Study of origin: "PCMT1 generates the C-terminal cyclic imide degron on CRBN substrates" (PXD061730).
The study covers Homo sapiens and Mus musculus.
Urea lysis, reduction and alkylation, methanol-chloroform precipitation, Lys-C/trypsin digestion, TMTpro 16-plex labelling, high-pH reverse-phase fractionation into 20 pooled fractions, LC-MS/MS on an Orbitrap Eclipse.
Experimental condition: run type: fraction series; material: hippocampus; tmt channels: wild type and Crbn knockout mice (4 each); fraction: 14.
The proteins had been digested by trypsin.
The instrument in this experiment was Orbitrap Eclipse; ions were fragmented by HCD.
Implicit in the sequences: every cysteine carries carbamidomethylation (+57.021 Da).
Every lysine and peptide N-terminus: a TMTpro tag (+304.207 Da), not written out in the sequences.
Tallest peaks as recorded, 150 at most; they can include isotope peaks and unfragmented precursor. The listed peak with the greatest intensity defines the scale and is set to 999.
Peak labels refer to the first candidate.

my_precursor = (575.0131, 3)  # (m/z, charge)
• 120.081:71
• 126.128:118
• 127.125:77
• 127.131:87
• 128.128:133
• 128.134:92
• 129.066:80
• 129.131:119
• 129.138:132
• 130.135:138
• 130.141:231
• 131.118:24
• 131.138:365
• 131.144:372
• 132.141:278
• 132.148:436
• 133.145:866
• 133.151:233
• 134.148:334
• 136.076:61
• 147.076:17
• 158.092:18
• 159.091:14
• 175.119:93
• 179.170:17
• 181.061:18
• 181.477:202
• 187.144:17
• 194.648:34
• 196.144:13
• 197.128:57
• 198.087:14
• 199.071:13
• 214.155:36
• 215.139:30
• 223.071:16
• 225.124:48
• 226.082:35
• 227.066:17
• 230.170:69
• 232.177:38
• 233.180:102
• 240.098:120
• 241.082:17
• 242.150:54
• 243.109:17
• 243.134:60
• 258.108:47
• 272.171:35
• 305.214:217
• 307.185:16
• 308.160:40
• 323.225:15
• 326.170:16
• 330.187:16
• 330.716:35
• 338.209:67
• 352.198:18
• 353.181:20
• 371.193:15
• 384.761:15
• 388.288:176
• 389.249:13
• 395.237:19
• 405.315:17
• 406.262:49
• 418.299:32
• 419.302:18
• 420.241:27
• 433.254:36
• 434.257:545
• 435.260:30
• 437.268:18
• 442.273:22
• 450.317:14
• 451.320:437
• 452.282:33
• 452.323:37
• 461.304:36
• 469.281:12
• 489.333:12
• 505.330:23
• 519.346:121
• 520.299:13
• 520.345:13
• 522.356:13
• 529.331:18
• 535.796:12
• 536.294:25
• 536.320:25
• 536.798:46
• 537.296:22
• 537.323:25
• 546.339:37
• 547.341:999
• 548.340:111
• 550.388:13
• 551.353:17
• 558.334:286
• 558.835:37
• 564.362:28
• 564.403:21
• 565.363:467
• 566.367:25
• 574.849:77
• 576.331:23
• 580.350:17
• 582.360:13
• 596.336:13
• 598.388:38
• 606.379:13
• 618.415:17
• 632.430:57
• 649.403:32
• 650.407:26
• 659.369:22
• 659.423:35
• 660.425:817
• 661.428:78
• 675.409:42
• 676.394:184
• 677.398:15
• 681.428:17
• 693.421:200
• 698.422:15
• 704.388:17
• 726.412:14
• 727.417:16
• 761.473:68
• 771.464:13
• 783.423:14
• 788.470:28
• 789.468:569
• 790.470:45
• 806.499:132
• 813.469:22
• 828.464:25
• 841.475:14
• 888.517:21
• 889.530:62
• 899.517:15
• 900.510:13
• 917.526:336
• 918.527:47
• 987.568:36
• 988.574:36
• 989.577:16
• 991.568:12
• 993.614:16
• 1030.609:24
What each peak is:
451.320  y1 +K
565.363  y2 +N
693.421  y3 +Q
806.499  y4 +L
434.257  b1 +E
547.341  b2 +L
660.425  b3 +I
789.468  b4 +E
917.526  b5 +Q
1030.609  b6 +L
675.409  y3-18
676.394  y3-17
529.331  b2-18
771.464  b4-18
899.517  b5-18
406.262  a1
519.346  a2
632.430  a3
761.473  a4
889.530  a5
214.155  internal QL-28
215.139  internal IE-28
225.124  internal IE-18
240.098  internal EQ-18
242.150  internal QL
243.109  internal QN
243.134  internal IE
258.108  internal EQ
353.181  internal IEQ-18
371.193  internal IEQ
305.214  intact tag
126.128  tag reporter
127.125  tag reporter
127.131  tag reporter
128.128  tag reporter
128.134  tag reporter
129.131  tag reporter
129.138  tag reporter
130.135  tag reporter
130.141  tag reporter
131.138  tag reporter
131.144  tag reporter
132.141  tag reporter
132.148  tag reporter
133.145  tag reporter
133.151  tag reporter
134.148  tag reporter
435.260  b1 isotope
452.323  y1 isotope
520.345  a2 isotope
548.340  b2 isotope
566.367  y2 isotope
661.428  b3 isotope
677.398  y3-17 isotope
790.470  b4 isotope
918.527  b5 isotope
Sequences that fit:
1) ELIEQLQNK | highly likely
Formula: C64[13C]14H133N15[15N]4O23; Calculated mass: 1722.0173 Da; Matched intensity: 77%; Cleavages seen: 8 of 8; Order taken from the database: none